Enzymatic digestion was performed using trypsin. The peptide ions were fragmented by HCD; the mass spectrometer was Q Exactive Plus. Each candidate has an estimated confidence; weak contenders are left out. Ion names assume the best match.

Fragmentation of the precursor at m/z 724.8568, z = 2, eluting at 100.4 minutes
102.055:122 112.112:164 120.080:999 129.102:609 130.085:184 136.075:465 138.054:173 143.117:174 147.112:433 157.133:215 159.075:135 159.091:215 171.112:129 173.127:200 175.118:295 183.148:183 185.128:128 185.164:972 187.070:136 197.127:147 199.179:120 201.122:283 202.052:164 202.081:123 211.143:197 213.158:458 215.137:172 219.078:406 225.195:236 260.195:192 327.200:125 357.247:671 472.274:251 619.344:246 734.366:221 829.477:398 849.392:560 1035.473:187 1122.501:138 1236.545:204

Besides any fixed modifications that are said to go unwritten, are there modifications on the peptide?
Yes, namely deamidation on N6.

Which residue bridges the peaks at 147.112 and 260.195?
The difference is 113.083, which corresponds to leucine or isoleucine (L/I), residue mass 113.084.

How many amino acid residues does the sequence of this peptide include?
12 residues long.

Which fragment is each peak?
147.112 y1; 260.195 y2; 357.247 y3; 472.274 y4; 619.344 y5; 734.366 y6; 849.392 y7; 1035.473 y8; 1122.501 y9; 1236.545 y10; 213.158 b2; 327.200 b3; 129.102 y1-H2O; 130.085 y1-NH3; 185.164 a2; 183.148 int. PL-CO; 202.081 int. NS; 211.143 int. PL; 120.080 Imm-F; 159.091 Imm-W

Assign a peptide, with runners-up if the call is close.
IVNSWN(+0.98)DFDPLK [0.99]

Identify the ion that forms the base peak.
The peak at m/z 120.080 is the ion Imm-F, which here means the immonium ion of phenylalanine.

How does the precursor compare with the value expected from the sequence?
From the calculated m/z, 724.8564, an error of +0.5 ppm follows.

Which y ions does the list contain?
y1, y2, y3, y4, y5, y6, y7, y8, y9 and y10.